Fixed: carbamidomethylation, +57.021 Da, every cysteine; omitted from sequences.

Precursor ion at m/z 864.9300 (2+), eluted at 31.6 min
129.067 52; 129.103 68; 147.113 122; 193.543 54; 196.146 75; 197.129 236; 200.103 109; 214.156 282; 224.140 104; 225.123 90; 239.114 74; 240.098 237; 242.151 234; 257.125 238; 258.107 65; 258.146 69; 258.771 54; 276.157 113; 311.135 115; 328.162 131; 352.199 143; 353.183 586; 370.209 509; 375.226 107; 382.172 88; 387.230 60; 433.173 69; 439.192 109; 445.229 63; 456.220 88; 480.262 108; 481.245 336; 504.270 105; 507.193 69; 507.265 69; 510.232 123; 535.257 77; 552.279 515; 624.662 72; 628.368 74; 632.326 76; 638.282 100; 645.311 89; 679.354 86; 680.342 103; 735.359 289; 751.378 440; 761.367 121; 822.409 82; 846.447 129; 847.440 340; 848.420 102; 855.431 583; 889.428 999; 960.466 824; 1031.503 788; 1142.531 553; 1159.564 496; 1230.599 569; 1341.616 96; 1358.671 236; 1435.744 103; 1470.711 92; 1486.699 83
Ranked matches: {"QLQQAQAAGAEQEVEK at M+1": "very likely, 90%"}
Modifications: none | Explained intensity: 76% | Bond coverage: 13 of 15 | Neutral mass: 1727.845 Da (M+1 peak) | Order not shown by the fragments: Q1-L2, G9-A10
Peak labels:
129.067 52 = internal-AG; 129.103 68 = y1-H2O; 147.113 122 = y1; 193.543 54 = ?; 196.146 75 = ?; 197.129 236 = ?; 200.103 109 = internal-QA; 214.156 282 = a2; 224.140 104 = b2-H2O; 225.123 90 = b2-NH3; 239.114 74 = ?; 240.098 237 = ?; 242.151 234 = b2; 257.125 238 = internal-QQ; 258.107 65 = ?; 258.146 69 = y2-H2O; 258.771 54 = ?; 276.157 113 = y2; 311.135 115 = ?; 328.162 131 = internal-QQA; 352.199 143 = b3-H2O; 353.183 586 = b3-NH3; 370.209 509 = b3; 375.226 107 = y3; 382.172 88 = ?; 387.230 60 = ?; 433.173 69 = ?; 439.192 109 = ?; 445.229 63 = ?; 456.220 88 = internal-QQAQ; 480.262 108 = b4-H2O; 481.245 336 = b4-NH3; 504.270 105 = y4; 507.193 69 = ?; 507.265 69 = ?; 510.232 123 = ?; 535.257 77 = ?; 552.279 515 = b5-NH3; 624.662 72 = ?; 628.368 74 = ?; 632.326 76 = y5; 638.282 100 = ?; 645.311 89 = ?; 679.354 86 = b6-H2O; 680.342 103 = b6-NH3; 735.359 289 = ?; 751.378 440 = b7-NH3; 761.367 121 = y6; 822.409 82 = b8-NH3; 846.447 129 = ?; 847.440 340 = ?; 848.420 102 = ?; 855.431 583 = parent-H2O²⁺; 889.428 999 = y8; 960.466 824 = y9; 1031.503 788 = y10; 1142.531 553 = y11-NH3; 1159.564 496 = y11; 1230.599 569 = y12; 1341.616 96 = ?; 1358.671 236 = y13; 1435.744 103 = ?; 1470.711 92 = ?; 1486.699 83 = ?

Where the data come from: Derived from Homo sapiens. Proteins were digested with trypsin. Fragmentation by HCD.